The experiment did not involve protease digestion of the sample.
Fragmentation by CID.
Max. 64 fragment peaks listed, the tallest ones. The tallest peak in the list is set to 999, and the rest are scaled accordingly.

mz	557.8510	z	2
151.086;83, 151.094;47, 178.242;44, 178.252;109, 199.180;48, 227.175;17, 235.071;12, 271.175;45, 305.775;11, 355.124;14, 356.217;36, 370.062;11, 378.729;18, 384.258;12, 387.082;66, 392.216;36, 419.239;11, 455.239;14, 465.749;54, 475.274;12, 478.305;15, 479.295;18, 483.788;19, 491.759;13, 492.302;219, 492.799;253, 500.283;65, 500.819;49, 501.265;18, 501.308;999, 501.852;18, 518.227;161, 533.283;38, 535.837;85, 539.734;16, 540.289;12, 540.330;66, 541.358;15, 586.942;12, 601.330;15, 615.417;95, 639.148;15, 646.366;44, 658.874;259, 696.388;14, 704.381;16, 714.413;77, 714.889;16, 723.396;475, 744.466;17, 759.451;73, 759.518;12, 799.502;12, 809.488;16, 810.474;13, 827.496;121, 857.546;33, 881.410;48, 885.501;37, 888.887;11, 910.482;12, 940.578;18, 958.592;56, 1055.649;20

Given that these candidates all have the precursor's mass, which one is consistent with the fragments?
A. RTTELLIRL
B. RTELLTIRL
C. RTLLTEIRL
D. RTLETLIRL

D: RTLETLIRL.

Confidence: 99%
Ion assignments: b8++ 492.30, b7+ 827.50, y5+ 615.42, b6+ 714.41, b4+ 500.28, y8+ 958.59, y2-NH3+ 271.18, y7+ 857.55, b8-NH3++ 483.79, y8-H2O+ 940.58, y6+ 744.47, b7-H2O+ 809.49, b5+ 601.33, b7-NH3+ 810.47, y3-NH3+ 384.26, a7+ 799.50